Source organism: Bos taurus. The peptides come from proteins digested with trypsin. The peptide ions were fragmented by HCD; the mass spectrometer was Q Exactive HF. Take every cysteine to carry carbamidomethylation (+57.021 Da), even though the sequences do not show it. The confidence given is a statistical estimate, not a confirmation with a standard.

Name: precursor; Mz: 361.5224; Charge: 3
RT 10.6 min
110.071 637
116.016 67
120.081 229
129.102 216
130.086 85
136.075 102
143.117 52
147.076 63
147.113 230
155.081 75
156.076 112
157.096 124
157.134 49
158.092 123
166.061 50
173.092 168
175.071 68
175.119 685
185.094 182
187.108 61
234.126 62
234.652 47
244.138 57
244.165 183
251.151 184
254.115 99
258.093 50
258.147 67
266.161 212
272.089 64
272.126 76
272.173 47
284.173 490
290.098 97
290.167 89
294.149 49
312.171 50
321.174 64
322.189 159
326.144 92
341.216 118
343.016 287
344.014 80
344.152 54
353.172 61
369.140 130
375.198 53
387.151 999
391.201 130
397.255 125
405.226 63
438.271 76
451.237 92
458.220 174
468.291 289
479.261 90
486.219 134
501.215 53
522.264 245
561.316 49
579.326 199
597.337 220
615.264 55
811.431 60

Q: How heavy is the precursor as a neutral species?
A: 1081.545 Da, i.e. (m/z − 1.00728) × 3.

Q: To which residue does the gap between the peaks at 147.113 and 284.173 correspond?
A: The interval measures 137.060 and matches histidine (H), residue mass 137.059.

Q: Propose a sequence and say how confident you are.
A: PSSDVEALHK (0.99)

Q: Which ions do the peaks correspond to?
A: 387.151 (b4), 110.071 (imm(H)), 284.173 (y2), 468.291 (y4), 147.113 (y1), 597.337 (y5), 129.102 (y1-18), 266.161 (y2-18), 579.326 (y5-18), 251.151 (int LH), 185.094 (b2), 322.189 (int ALH), 486.219 (b5), 369.140 (b4-18), 397.255 (y3), 157.096 (a2), 254.115 (b3-18), 290.098 (int SSD), 290.167 (y5-18^2), 130.086 (y1-17), 272.126 (b3), 175.071 (int SS), 272.089 (int SSD-18), 147.076 (int SS-28), 811.431 (y7), 615.264 (b6), 234.652 (y4^2)

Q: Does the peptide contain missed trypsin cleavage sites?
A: No site was missed.

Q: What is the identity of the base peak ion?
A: m/z 387.151 = b4; the first 4 residues (PSSD), charge 1+.